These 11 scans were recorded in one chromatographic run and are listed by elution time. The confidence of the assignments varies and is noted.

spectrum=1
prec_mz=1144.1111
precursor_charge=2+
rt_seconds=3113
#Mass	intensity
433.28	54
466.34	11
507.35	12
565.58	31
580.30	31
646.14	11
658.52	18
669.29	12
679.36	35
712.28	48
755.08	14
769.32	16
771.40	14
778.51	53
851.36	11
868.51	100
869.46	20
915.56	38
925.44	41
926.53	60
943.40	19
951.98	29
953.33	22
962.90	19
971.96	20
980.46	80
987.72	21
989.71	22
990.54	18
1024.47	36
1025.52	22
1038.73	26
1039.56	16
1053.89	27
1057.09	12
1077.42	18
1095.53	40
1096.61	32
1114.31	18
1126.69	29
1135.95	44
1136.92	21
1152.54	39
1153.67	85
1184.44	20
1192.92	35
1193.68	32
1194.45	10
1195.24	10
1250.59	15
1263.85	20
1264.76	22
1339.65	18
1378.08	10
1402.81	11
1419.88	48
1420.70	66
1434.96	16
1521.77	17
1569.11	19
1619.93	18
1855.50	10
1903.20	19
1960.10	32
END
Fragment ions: 433.28 -> y2 +GK(+229.16) | 658.52 -> y5 +GPA | 771.40 -> y6 +P(+15.99) | 868.51 -> y7 +P | 925.44 -> y8 +G | 1038.73 -> y9 +P(+15.99) | 1263.85 -> y12 +AGP | 1521.77 -> y15 +SGN | 980.46 -> y20(2+) | 669.29 -> b5 | 1024.47 -> b9 | 1095.53 -> b10 +A | 1152.54 -> b11 +G | 1135.95 -> parent-NH3(2+) | 869.46 -> y7 iso1 | 1025.52 -> b9 iso1 | 1039.56 -> y9 iso1 | 1096.61 -> b10 iso1
Proposed peptide: (+229.16)-VGP(+15.99)P(+15.99)GPSGNAGPP(+15.99)GPP(+15.99)GPAGK(+229.16), probability 0.55; else (+229.16)-VGPP(+15.99)GP(+15.99)SGNAGPP(+15.99)GPP(+15.99)GPAGK(+229.16), probability 0.10
The fragments leave the site open.
Neutral mass: 2286.208 Da

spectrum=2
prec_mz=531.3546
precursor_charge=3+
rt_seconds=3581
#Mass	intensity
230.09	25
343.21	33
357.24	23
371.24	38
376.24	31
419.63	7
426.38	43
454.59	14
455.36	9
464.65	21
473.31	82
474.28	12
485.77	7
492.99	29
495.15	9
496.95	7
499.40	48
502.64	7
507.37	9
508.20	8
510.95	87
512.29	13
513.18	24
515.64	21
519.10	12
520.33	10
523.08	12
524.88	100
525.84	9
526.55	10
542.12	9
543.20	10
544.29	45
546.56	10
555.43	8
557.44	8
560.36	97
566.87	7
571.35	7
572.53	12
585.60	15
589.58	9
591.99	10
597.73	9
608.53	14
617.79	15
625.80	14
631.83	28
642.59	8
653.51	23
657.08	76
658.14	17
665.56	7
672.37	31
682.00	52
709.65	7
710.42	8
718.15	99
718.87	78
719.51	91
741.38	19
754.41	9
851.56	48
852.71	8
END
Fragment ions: 376.24 -> y1 +K(+229.16) | 473.31 -> y2 +P | 544.29 -> y3 +A | 754.41 -> y5 +PI | 851.56 -> y6 +P | 426.38 -> y6(2+) | 653.51 -> y8(2+) +PK(+229.16) | 741.38 -> b3 +(+229.16)-GPK(+229.16) | 371.24 -> b3(2+) | 419.63 -> b4(2+) +P | 524.88 -> b6(2+) +PI | 560.36 -> b7(2+) +A | 474.28 -> y2 iso1 | 852.71 -> y6 iso1
Proposed peptide: (+229.16)-GPK(+229.16)PPIAPK(+229.16), probability 0.99
Modified residues: a TMT 6/10/11-plex tag on the N-terminus, a TMT 6/10/11-plex tag on K3 and a TMT 6/10/11-plex tag on K9
Calculated mass: 1591.0430 Da
Precursor error: -0.6 ppm
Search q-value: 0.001
From protein: FYVE, RhoGEF and PH domain-containing protein 5 (FGD5, Q6ZNL6)
Neutral mass: 1591.042 Da

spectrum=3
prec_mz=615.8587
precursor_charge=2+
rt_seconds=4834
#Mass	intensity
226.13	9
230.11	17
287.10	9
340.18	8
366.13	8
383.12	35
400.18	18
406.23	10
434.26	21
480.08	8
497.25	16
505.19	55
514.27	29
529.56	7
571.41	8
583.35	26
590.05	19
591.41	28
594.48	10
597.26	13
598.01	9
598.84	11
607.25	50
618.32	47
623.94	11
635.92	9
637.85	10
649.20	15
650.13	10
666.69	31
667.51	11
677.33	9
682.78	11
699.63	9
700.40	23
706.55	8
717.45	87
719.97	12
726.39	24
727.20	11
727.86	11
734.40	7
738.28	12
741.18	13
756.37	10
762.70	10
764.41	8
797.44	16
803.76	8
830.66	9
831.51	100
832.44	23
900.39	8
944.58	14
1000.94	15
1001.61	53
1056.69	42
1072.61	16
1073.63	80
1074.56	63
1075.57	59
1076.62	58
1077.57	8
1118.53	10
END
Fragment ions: 400.18 -> y3 +PQR | 514.27 -> y4 +N | 726.39 -> y6 +LV | 797.44 -> y7 +A | 944.58 -> y8 +F | 287.10 -> b1 +(+229.16)-G | 434.26 -> b2 +F | 505.19 -> b3 +A | 618.32 -> b4 +L | 717.45 -> b5 +V | 831.51 -> b6 +N | 1056.69 -> b8 +PQ | 497.25 -> y4-NH3 | 406.23 -> a2 | 607.25 -> parent-H2O(2+) | 727.20 -> y6 iso1 | 832.44 -> b6 iso1
Proposed peptide: (+229.16)-GFALVNPQR, probability 0.99
Modified residues: a TMT 6/10/11-plex tag on the N-terminus
Calculated mass: 1229.7083 Da
Precursor error: -4.5 ppm
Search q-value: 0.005
From protein: Basement membrane-specific heparan sulfate proteoglycan core protein (HSPG2, P98160)
Neutral mass: 1229.703 Da

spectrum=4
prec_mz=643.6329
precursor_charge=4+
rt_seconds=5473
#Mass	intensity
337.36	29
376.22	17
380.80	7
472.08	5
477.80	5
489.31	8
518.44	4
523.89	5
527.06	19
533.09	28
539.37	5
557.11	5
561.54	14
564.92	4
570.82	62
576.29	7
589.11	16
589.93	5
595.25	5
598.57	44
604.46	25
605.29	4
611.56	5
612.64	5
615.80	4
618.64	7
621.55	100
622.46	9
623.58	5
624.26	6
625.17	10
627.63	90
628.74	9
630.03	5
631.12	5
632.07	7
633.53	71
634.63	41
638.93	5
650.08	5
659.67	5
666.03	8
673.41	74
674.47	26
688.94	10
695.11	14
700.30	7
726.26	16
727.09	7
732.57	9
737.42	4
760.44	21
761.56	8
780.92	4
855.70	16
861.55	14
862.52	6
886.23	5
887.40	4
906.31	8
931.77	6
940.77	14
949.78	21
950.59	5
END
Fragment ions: 376.22 -> y1 +K(+229.16) | 489.31 -> y2 +L | 576.29 -> y3 +S | 673.41 -> y4 +P | 337.36 -> y4(2+) | 760.44 -> y5 +S | 861.55 -> y6 +T | 561.54 -> y8(2+) +FI | 533.09 -> b10(3+) | 855.70 -> b11(2+) +I | 570.82 -> b11(3+) | 906.31 -> b12(2+) +T | 604.46 -> b12(3+) | 949.78 -> b13(2+) +S | 633.53 -> b13(3+) | 732.57 -> b16(3+) +PSL | 940.77 -> b13-H2O(2+) | 674.47 -> y4 iso1 | 761.56 -> y5 iso1 | 862.52 -> y6 iso1
Proposed peptide: (+229.16)-K(+229.16)PITPEHSTFITSPSLK(+229.16) with an M+1 precursor, probability 0.99
Modified residues: a TMT 6/10/11-plex tag on the N-terminus, a TMT 6/10/11-plex tag on K1 and a TMT 6/10/11-plex tag on K17
Calculated mass: 2569.5088 Da
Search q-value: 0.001
From protein: Interferon-induced protein 44-like (IFI44L, Q53G44)
Neutral mass: 2570.502 Da (M+1 peak)

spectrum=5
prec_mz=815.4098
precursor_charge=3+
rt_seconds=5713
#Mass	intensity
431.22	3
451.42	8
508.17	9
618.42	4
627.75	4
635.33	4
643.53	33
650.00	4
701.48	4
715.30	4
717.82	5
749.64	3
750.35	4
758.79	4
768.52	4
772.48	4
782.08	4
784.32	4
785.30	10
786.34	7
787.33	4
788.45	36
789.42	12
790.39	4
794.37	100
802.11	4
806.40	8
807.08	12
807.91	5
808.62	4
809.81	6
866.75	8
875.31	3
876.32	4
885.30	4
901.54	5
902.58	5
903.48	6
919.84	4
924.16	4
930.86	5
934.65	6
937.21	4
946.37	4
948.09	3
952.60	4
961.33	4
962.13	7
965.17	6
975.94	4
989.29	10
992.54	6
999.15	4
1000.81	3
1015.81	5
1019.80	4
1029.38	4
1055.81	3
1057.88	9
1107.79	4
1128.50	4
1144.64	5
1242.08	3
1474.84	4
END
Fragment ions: 431.22 -> y4 | 875.31 -> y7 +C(+57.02)HM(+15.99) | 946.37 -> y8 +A | 788.45 -> b5 | 901.54 -> b6 +L | 508.17 -> b7(2+) +L | 785.30 -> b13(2+) | 789.42 -> b5 iso1
Proposed peptide: (+229.16)-C(+57.02)SPTLLLLNGQAAC(+57.02)HM(+15.99)AQGR with an M+1 precursor, probability 0.60
Neutral mass: 2443.208 Da (M+1 peak)

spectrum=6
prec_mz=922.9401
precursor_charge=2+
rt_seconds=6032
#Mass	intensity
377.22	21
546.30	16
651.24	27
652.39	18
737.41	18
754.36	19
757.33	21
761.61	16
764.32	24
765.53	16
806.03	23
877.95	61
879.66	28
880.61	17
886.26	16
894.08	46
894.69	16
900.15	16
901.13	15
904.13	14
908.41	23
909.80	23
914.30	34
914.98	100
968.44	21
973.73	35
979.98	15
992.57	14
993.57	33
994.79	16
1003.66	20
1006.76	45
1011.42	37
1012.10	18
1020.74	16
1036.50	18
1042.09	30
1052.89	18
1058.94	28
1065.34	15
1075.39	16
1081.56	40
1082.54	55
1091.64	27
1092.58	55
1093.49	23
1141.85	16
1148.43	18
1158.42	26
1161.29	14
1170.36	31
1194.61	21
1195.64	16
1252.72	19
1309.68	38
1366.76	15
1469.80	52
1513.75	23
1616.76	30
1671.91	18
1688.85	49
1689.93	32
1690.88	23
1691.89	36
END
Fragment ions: 754.36 -> y6 | 1081.56 -> y9 +NNV | 1194.61 -> y10 +I | 377.22 -> b1 +(+229.16)-F | 651.24 -> b3 +C(+57.02)N | 764.32 -> b4 +I | 992.57 -> b6 +NN | 1091.64 -> b7 +V | 914.30 -> parent-H2O(2+) | 1195.64 -> y10 iso1
Proposed peptide: (+229.16)-FC(+57.02)NINNVC(+57.02)NFASR, probability 0.70
Neutral mass: 1843.866 Da

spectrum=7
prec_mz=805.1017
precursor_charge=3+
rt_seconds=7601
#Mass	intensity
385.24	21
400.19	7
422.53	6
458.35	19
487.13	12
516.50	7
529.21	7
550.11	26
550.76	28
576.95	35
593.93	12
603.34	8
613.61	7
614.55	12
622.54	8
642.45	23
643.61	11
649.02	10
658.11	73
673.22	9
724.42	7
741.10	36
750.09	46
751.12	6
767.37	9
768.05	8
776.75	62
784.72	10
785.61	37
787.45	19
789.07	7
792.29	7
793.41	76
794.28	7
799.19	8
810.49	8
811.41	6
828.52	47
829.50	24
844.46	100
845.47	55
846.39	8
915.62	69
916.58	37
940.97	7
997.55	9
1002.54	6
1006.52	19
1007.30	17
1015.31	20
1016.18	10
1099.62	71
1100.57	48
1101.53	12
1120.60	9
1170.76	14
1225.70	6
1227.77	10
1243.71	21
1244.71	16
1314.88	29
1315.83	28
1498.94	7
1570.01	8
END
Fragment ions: 385.24 -> y3 +PIR | 516.50 -> y4 +M | 603.34 -> y5 +S | 844.46 -> y8 +PGS | 1002.54 -> y10 +SA | 593.93 -> y12(2+) +SP | 1243.71 -> y13 +G | 622.54 -> y13(2+) | 793.41 -> y17(2+) | 529.21 -> b3 +(+229.16)-SIV | 642.45 -> b4 +I | 828.52 -> b6 +SV | 1170.76 -> b10 | 1227.77 -> b11 +G | 1570.01 -> b15 | 785.61 -> b15(2+) | 1015.31 -> b20(2+) | 1120.60 -> b22(2+) +PI | 1225.70 -> y13-H2O | 810.49 -> b6-H2O | 776.75 -> b15-H2O(2+) | 458.35 -> y9(2+) or b7(2+) | 550.76 -> y11(2+) or b9(2+) | 614.55 -> b11(2+) or a4 | 649.02 -> b12-H2O(2+) or y14-H2O(2+) | 658.11 -> y14(2+) or b12(2+) | 741.10 -> b14-H2O(2+) or y16-H2O(2+) | 750.09 -> y16(2+) or b14(2+) | 915.62 -> y9 or b7 | 1099.62 -> y11 or b9 | 1314.88 -> b12 or y14 | 799.19 -> parent-H2O(3+) | 643.61 -> b4 iso1 | 829.50 -> b6 iso1 | 845.47 -> y8 iso1 | 1244.71 -> y13 iso1
Proposed peptide: (+229.16)-SIVISVSPSAGSPSAPGSSMPIR, probability 0.99
Modified residues: a TMT 6/10/11-plex tag on the N-terminus
Calculated mass: 2412.2886 Da
Precursor error: -2.2 ppm
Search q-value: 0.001
From protein: Basement membrane-specific heparan sulfate proteoglycan core protein (HSPG2, P98160)
Neutral mass: 2412.283 Da

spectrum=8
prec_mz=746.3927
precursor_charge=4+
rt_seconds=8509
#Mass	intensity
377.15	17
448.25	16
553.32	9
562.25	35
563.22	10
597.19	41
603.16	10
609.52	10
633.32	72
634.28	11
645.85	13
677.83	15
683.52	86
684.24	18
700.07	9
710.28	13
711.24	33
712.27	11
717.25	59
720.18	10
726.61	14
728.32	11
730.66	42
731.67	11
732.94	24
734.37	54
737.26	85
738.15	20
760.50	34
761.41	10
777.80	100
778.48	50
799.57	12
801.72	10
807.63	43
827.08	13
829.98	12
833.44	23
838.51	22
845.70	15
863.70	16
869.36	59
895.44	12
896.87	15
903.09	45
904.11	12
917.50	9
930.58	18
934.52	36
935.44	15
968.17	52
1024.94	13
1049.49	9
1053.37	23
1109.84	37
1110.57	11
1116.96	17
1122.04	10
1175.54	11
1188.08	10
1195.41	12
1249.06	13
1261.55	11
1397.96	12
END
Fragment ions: 562.25 -> y5 | 633.32 -> y6 +A | 833.44 -> y8 +SI | 934.52 -> y9 +T | 1175.54 -> y11 +QI | 845.70 -> y24(3+) | 869.36 -> y25(3+) +A | 609.52 -> b9(2+) | 760.50 -> b12(2+) +SNT | 968.17 -> b16(2+) | 1024.94 -> b17(2+) +I | 728.32 -> y7-H2O | 917.50 -> y9-NH3 | 838.51 -> b14-H2O(2+) | 377.15 -> y3 or b1 | 448.25 -> y4 or b2 | 563.22 -> y5 iso1 | 634.28 -> y6 iso1 | 935.44 -> y9 iso1
Proposed peptide: (+229.16)-FAAEHTIFASNTSSLQITSIANATTR with an M+1 precursor, probability 0.90
Modified residues: a TMT 6/10/11-plex tag on the N-terminus
Calculated mass: 2980.5457 Da
From protein: Hydroxyacyl-coenzyme A dehydrogenase, mitochondrial (HADH, Q16836)
Neutral mass: 2981.542 Da (M+1 peak)

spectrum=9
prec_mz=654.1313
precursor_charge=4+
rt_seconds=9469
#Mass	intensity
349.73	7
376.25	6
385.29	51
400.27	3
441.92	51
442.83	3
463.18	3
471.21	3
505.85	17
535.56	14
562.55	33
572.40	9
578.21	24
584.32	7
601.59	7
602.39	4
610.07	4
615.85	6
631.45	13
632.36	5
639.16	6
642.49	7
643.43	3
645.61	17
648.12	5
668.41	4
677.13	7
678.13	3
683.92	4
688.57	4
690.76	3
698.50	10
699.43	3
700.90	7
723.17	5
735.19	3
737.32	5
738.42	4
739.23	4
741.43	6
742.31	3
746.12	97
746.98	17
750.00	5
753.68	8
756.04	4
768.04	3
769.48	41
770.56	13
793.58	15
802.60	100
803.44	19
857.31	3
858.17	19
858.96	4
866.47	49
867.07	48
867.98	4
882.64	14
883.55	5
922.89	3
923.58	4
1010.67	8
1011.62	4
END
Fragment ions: 400.27 -> y4 | 631.45 -> y13(2+) | 746.12 -> y15(2+) +NN(+0.98) | 802.60 -> y16(2+) +I | 535.56 -> y16(3+) | 866.47 -> y17(2+) +Q | 578.21 -> y17(3+) | 471.21 -> b2 +(+229.16)-QL | 584.32 -> b3 +I | 698.50 -> b4 +N | 769.48 -> b5 +A | 385.29 -> b5(2+) | 882.64 -> b6 +L | 441.92 -> b6(2+) | 1010.67 -> b7 +Q | 505.85 -> b7(2+) | 562.55 -> b8(2+) +I | 793.58 -> y16-H2O(2+) | 699.43 -> b4 iso1 | 770.56 -> b5 iso1 | 883.55 -> b6 iso1 | 1011.62 -> b7 iso1
Proposed peptide: (+229.16)-QLINALQINN(+0.98)TAVGHALVLPAGR, probability 0.45; else (+229.16)-QLINALQIN(+0.98)NTAVGHALVLPAGR, probability 0.40
The fragments leave the site open.
From protein: Collagen alpha-3(VI) chain (COL6A3, P12111)
Neutral mass: 2612.496 Da

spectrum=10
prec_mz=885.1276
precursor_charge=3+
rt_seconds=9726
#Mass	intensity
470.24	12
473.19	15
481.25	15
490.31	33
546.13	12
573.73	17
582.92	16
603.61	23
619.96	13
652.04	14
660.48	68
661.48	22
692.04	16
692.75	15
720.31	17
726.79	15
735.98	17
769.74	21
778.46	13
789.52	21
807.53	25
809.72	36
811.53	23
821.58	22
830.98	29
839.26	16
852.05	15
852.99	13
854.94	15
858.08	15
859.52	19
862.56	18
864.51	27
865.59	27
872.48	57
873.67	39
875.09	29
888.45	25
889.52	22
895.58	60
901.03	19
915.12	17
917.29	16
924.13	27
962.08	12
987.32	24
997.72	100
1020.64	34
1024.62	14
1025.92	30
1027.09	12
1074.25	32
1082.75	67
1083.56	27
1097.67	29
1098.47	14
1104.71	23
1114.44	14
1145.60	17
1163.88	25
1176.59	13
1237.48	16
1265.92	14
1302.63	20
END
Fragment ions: 490.31 -> y2 +NK(+229.16) | 603.61 -> y3 +I | 660.48 -> y4 +G | 807.53 -> y5 +F | 864.51 -> y6 +G | 1163.88 -> y9 +EGI | 778.46 -> y13(2+) | 862.56 -> y15(2+) +PA | 1302.63 -> b12 | 652.04 -> b12(2+) | 839.26 -> b16(2+) | 895.58 -> b17(2+) +I | 924.13 -> b18(2+) +G | 997.72 -> b19(2+) +F | 1082.75 -> b21(2+) +GI | 789.52 -> y5-H2O | 661.48 -> y4 iso1
Proposed peptide: (+229.16)-GIGMGN(+0.98)IGPAGM(+15.99)GMEGIGFGINK(+229.16), probability 0.50; else (+229.16)-GIGMGNIGPAGM(+15.99)GMEGIGFGINK(+229.16) with an M+1 precursor, probability 0.10; else (+229.16)-GIGMGN(+0.98)IGP(+15.99)AGMGMEGIGFGINK(+229.16), probability 0.10; else (+229.16)-GIGMGN(+0.98)IGPAGMGM(+15.99)EGIGFGINK(+229.16), probability 0.05
Neutral mass: 2652.361 Da

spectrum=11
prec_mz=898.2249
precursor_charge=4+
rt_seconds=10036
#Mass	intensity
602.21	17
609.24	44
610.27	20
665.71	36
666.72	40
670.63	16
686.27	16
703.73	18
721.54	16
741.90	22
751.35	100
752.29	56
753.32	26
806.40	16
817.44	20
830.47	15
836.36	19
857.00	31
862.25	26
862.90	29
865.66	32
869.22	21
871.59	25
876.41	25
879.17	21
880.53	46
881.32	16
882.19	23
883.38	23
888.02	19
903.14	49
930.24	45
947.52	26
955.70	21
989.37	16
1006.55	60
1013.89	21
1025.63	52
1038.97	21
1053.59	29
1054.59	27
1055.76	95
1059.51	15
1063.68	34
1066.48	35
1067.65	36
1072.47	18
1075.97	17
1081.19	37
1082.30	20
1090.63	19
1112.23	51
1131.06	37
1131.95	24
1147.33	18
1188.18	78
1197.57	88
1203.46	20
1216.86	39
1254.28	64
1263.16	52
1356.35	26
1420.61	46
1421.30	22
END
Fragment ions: 751.35 -> y6 | 880.53 -> y7 +E | 1066.48 -> y8 +W | 1081.19 -> y18(2+) | 1131.06 -> y19(2+) +V | 686.27 -> b4 | 817.44 -> b5 +M | 888.02 -> b14(2+) | 1055.76 -> b17(2+) +HVV | 1112.23 -> b18(2+) +L | 1263.16 -> b21(2+) +STL | 1420.61 -> b23(2+) +WE | 947.52 -> b15-H2O(2+) | 752.29 -> y6 iso1
Proposed peptide: (+229.16)-LQSQMSGQQLVEQ(+0.98)SHVVLSTLWEPHITQR, probability 0.45; else (+229.16)-LQSQMSGQQLVEQSHVVLSTLWEPHITQR with an M+1 precursor, probability 0.30
The extra dalton could be deamidation or an isotope peak.
Neutral mass: 3588.870 Da

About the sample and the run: Taxon: Homo sapiens. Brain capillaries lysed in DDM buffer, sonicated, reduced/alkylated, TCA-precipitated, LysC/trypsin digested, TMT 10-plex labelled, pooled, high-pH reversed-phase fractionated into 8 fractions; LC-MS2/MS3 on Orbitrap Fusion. Proteolytic enzyme: trypsin. Instrument = Orbitrap Fusion; fragmentation = CID. MS2 resolution: low (0.5 m/z tolerance).